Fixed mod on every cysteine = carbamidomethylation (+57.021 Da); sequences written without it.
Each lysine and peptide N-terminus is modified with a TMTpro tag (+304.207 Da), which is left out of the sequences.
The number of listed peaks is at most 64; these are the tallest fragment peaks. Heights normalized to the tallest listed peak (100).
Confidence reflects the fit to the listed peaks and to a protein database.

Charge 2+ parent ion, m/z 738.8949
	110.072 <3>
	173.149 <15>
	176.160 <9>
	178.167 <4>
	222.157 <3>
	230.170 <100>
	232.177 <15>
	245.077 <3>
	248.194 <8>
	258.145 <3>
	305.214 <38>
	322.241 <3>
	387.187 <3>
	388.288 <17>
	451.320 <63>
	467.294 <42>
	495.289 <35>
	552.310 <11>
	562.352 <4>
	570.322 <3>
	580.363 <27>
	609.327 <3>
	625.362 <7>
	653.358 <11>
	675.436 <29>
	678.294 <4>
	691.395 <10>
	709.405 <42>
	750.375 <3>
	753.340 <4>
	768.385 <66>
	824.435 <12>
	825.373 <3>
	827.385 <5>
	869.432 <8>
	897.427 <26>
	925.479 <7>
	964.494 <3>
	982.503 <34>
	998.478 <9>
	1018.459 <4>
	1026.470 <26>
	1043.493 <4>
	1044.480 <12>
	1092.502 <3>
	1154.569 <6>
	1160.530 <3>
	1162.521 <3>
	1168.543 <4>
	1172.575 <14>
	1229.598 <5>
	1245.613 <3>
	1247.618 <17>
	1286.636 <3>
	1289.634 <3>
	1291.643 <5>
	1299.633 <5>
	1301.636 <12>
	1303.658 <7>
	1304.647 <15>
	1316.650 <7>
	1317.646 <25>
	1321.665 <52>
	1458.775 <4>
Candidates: {"W[+3.9949]GTDEEK": "90%"}
Mods: oxidation to kynurenine on W1
Chemical formula: C52[13C]14H103N11[15N]4O22
Calculated mass: 1475.7753 Da
Mass error: -0.0 ppm
Share of listed intensity explained: 52%
Bonds covered: 6 of 6
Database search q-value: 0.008
Organism: Homo sapiens
Neutral mass: 1475.775 Da
Peak identities: 451.320 -> y1; 580.363 -> y2; 709.405 -> y3; 824.435 -> y4; 925.479 -> y5; 982.503 -> y6; 495.289 -> b1; 552.310 -> b2; 653.358 -> b3; 768.385 -> b4; 897.427 -> b5; 1026.470 -> b6; 562.352 -> y2-H2O; 691.395 -> y3-H2O; 964.494 -> y6-H2O; 750.375 -> b4-H2O; 467.294 -> a1; 625.362 -> a3; 869.432 -> a5; 998.478 -> a6; 245.077 -> internal DE; 305.214 -> tag ion

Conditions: Sample species: Homo sapiens. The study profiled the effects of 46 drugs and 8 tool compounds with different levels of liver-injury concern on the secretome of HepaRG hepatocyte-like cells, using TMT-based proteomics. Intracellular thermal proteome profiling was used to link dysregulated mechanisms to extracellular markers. Sample details: strain: HepaRG. Protein cleavage by trypsin.